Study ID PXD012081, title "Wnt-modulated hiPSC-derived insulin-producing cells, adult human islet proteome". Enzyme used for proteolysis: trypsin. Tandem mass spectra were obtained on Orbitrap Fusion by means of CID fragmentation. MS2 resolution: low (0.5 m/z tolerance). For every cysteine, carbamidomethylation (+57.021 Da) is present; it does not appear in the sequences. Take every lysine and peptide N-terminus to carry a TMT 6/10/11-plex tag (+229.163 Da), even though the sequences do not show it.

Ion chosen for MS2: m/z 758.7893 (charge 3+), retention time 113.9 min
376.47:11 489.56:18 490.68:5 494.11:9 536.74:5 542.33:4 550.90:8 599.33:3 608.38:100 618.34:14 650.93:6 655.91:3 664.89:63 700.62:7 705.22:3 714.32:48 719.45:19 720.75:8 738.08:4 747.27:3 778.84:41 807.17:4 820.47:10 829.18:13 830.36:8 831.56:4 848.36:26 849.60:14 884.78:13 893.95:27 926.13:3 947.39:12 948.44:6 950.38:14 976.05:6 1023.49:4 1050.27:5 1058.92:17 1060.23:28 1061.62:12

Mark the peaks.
{"664.89": "b8^2+", "714.32": "b9^2+", "778.84": "b10^2+", "893.95": "b12^2+", "848.36": "y5", "719.45": "y4", "618.34": "y3", "950.38": "b13^2+", "829.18": "b11^2+", "947.39": "y6", "376.47": "y1", "820.47": "b11-NH3^2+ or b11-H2O^2+", "494.11": "b5^2+", "948.44": "y6 isotope"}

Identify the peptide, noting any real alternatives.
TKSPNLDLVETEIK, 99%